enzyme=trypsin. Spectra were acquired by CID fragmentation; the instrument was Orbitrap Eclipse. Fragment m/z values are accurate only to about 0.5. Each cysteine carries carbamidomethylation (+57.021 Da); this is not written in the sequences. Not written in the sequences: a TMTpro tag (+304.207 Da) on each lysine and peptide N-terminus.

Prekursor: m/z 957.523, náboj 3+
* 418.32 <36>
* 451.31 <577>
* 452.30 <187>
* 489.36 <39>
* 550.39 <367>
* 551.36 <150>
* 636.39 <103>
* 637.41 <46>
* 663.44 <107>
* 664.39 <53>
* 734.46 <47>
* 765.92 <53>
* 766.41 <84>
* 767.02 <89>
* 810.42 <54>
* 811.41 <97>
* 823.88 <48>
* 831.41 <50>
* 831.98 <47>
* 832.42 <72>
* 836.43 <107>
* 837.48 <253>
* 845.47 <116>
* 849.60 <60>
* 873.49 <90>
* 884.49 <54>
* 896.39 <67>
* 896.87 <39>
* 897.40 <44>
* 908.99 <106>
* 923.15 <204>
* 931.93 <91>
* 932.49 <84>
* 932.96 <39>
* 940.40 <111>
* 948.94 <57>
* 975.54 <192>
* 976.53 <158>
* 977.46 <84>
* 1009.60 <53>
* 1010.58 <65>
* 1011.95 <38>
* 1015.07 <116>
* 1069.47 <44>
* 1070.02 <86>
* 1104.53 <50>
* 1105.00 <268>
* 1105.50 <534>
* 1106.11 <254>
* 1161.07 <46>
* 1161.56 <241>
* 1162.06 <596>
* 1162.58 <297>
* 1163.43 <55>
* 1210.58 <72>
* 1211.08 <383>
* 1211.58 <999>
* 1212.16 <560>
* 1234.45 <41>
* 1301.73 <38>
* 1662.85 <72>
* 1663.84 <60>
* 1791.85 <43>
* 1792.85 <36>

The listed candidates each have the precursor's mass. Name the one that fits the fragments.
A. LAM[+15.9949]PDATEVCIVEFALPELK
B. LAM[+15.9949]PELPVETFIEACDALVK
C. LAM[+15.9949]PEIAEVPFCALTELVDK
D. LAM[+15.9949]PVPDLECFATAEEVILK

B = LAM[+15.9949]PELPVETFIEACDALVK. Totals of matched b and y ions: 8 for A, 12 for B, 7 for C and 7 for D.

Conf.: 99%
Identified fragments: 418.32 (b1) | 451.31 (y1) | 452.30 (y1 M+1) | 489.36 (b2) | 550.39 (y2) | 551.36 (y2 M+1) | 636.39 (b3) | 637.41 (b3 M+1) | 663.44 (y3) | 664.39 (y3 M+1) | 734.46 (y4) | 765.92 (b11-H2O^2) | 832.42 (y5-NH3) | 845.47 (b5-NH3) | 849.60 (y5) | 931.93 (b14^2) | 975.54 (b6) | 1009.60 (y6) | 1070.02 (y16^2) | 1105.00 (b17^2) | 1161.56 (b18^2) | 1211.08 (b19^2)